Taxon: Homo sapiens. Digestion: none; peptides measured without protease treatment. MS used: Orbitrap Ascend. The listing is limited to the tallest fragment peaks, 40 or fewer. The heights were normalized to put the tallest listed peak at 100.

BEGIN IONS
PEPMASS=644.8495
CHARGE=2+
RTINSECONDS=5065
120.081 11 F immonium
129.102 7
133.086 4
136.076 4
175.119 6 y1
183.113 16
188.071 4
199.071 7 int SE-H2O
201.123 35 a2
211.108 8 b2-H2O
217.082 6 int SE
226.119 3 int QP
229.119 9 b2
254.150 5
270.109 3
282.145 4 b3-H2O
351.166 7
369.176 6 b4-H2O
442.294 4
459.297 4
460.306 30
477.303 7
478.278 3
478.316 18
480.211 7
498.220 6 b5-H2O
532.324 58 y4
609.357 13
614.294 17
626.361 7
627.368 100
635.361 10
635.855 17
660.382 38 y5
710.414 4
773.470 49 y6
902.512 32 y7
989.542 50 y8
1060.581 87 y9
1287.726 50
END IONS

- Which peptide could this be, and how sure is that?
  #1 EVASEIQPFLR - near certain